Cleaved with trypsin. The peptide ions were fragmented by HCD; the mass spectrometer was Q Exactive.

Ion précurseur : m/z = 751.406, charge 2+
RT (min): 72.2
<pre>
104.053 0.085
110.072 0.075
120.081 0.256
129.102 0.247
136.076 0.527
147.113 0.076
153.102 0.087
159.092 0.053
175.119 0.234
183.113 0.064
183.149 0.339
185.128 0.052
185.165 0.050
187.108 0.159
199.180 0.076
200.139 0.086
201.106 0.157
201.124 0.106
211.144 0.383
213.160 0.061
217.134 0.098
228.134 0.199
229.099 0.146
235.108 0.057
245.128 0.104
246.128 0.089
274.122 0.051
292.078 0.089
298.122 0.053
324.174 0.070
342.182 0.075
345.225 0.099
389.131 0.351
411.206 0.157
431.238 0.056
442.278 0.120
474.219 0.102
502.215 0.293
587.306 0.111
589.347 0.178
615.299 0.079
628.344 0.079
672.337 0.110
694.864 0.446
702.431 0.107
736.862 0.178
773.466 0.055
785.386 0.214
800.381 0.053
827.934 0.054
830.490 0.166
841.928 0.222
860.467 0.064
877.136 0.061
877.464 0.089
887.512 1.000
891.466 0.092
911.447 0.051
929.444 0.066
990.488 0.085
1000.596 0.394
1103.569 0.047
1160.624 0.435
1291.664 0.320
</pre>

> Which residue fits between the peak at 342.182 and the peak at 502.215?
Peak-to-peak difference 160.033; matches cysteine (C) with carbamidomethylation, residue mass 160.031.

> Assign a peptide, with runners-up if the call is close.
LPMC[+57.0215]IGGAIFGPLR
Estimated confidence: confident
Could also be: none close

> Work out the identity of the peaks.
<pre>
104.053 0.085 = imm M
110.072 0.075 = ?
120.081 0.256 = imm F
129.102 0.247 = ?
136.076 0.527 = ?
147.113 0.076 = ?
153.102 0.087 = ?
159.092 0.053 = ?
175.119 0.234 = y_1
183.113 0.064 = ?
183.149 0.339 = a_2
185.128 0.052 = internal AI
185.165 0.050 = ?
187.108 0.159 = ?
199.180 0.076 = ?
200.139 0.086 = ?
201.106 0.157 = internal PM-CO
201.124 0.106 = ?
211.144 0.383 = b_2
213.160 0.061 = ?
217.134 0.098 = ?
228.134 0.199 = internal IGG
229.099 0.146 = internal PM
235.108 0.057 = ?
245.128 0.104 = ?
246.128 0.089 = internal C[+57.0215]I-CO
274.122 0.051 = internal C[+57.0215]I
292.078 0.089 = internal MC[+57.0215]
298.122 0.053 = ?
324.174 0.070 = b_3-H2O
342.182 0.075 = b_3
345.225 0.099 = ?
389.131 0.351 = internal PMC[+57.0215]
411.206 0.157 = ?
431.238 0.056 = ?
442.278 0.120 = y_4
474.219 0.102 = a_4
502.215 0.293 = b_4
587.306 0.111 = a_5
589.347 0.178 = y_5
615.299 0.079 = b_5
628.344 0.079 = ?
672.337 0.110 = ?
694.864 0.446 = y_13^2+
702.431 0.107 = y_6
736.862 0.178 = ?
773.466 0.055 = y_7
785.386 0.214 = ?
800.381 0.053 = b_8
827.934 0.054 = ?
830.490 0.166 = y_8
841.928 0.222 = ?
860.467 0.064 = ?
877.136 0.061 = ?
877.464 0.089 = ?
887.512 1.000 = y_9
891.466 0.092 = ?
911.447 0.051 = ?
929.444 0.066 = ?
990.488 0.085 = ?
1000.596 0.394 = y_10
1103.569 0.047 = ?
1160.624 0.435 = y_11
1291.664 0.320 = y_12
</pre>

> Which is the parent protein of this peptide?
Ubiquinone biosynthesis protein COQ4 homolog, mitochondrial (PSYICH_LOCUS4113, A0A9P0CLX9), residues 190 to 203.

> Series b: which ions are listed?
b2, b3, b4, b5 and b8.